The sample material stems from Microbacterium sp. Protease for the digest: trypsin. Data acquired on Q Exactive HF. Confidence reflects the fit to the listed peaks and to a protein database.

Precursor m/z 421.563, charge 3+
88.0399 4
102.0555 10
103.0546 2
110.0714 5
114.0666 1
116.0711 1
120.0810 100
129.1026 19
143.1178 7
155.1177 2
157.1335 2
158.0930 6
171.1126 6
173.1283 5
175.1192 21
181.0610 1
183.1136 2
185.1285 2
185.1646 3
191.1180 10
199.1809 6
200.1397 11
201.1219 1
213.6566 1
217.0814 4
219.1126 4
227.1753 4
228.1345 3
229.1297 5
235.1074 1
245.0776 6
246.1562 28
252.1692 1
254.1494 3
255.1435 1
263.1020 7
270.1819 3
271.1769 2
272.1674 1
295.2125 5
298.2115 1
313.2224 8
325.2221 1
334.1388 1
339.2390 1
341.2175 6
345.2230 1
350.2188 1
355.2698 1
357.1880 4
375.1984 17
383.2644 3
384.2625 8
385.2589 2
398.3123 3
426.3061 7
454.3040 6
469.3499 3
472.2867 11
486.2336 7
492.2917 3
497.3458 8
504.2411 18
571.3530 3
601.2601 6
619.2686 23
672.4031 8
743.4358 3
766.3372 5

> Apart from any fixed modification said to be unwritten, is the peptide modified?
No, there is none to report.

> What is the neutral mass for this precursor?
1261.667 Da, obtained as 3 × (m/z − 1.00728).

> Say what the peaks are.
120.0810	F immonium
246.1562	y2
619.2686	y5
175.1192	y1
504.2411	y4
375.1984	y3
200.1397	b2
102.0555	E immonium
191.1180	int. AF-CO
497.3458	b5
313.2224	b3
263.1020	int. FD
486.2336	y4-H2O
426.3061	b4
199.1809	int. II-CO
245.0776	int. DE
158.0930	y1-NH3
601.2601	y5-H2O
229.1297	y2-NH3
295.2125	b3-H2O
766.3372	y6
217.0814	int. DE-CO
88.0399	D immonium
219.1126	int. AF
357.1880	y3-H2O
227.1753	int. II
469.3499	a5
398.3123	a4
183.1136	b2-NH3
157.1335	int. IA-CO
185.1285	int. IA
235.1074	int. FD-CO
334.1388	int. AFD
298.2115	int. IIA
355.2698	int. KII
213.6566	b4^2+

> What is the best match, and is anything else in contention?
1. AKIIAFDEEAR | 99%

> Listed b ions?
b2, b3, b4 and b5.